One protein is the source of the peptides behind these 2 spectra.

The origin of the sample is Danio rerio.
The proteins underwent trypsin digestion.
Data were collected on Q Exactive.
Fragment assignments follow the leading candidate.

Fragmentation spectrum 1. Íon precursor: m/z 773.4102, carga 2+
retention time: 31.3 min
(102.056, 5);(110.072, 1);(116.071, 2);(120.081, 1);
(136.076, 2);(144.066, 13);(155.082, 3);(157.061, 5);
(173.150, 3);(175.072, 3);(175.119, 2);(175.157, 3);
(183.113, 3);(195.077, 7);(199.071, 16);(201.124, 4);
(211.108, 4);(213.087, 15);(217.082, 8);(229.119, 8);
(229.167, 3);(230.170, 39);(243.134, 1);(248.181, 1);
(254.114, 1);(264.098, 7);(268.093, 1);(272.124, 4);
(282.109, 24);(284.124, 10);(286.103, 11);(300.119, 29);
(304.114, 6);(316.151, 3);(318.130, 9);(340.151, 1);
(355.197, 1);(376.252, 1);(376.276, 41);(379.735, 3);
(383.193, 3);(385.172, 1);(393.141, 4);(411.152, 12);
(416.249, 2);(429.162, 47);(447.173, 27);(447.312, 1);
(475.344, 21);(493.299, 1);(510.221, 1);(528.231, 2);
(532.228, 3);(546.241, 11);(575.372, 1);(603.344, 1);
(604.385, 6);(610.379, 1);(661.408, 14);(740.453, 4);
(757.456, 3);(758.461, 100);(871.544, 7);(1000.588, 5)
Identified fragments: imm. E = 102.056, a1 = 116.071, b1 = 144.066, PG internal = 155.082, SS-H2O internal = 157.061, SS internal = 175.072, SE-H2O internal = 199.071, EV-CO internal = 201.124, EV-H2O internal = 211.108, b2-H2O = 213.087, SE internal = 217.082, EV internal = 229.119, whole tag = 230.170, EL internal = 243.134, PGE internal = 284.124, SSE-H2O internal = 286.103, b3-H2O = 300.119, SSE internal = 304.114, SEV internal = 316.151, b3 = 318.130, y1 = 376.276, PGEV internal = 383.193, b4-H2O = 429.162, b4 = 447.173, y2 = 475.344, b5-H2O = 528.231, b5 = 546.241, y3 = 604.385, y4 = 661.408, y5-H2O = 740.453, y5 = 758.461, y6 = 871.544, y7 = 1000.588
Leading candidate: [Acetyl]-TSSEVELPGEVK[TMT6plex], 99%

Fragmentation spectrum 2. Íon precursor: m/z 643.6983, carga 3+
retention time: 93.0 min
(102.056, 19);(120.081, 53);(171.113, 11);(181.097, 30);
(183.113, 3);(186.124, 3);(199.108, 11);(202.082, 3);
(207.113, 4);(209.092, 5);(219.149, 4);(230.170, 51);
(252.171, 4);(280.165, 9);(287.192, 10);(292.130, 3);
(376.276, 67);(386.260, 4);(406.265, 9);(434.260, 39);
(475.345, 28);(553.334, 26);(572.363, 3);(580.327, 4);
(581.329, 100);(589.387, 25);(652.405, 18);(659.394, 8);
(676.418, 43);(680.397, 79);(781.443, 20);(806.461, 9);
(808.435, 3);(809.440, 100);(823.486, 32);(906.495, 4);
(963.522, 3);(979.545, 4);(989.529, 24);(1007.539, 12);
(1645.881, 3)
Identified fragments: imm. E = 102.056, imm. F = 120.081, PT-CO internal = 171.113, PT-H2O internal = 181.097, PT internal = 199.108, SN internal = 202.082, whole tag = 230.170, b1 = 287.192, y1 = 376.276, a2 = 406.265, b2 = 434.260, y2 = 475.345, a3 = 553.334, y3-NH3 = 572.363, b3 = 581.329, y3 = 589.387, a4 = 652.405, y4-NH3 = 659.394, y4 = 676.418, b4 = 680.397, a5 = 781.443, y5-NH3 = 806.461, b5 = 809.440, y5 = 823.486, b6 = 906.495, a7 = 979.545, b7-H2O = 989.529, b7 = 1007.539
Leading candidate: [TMT6plex]-GFFVEPTVFSNVK[TMT6plex], 99%

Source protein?
Retinal dehydrogenase 2 (aldh1a2, Q90XS8).

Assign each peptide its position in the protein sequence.
TSSEVELPGEVK (2-13), GFFVEPTVFSNVK (396-408).

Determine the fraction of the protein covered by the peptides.
A total of 25 of 518 residues (5%).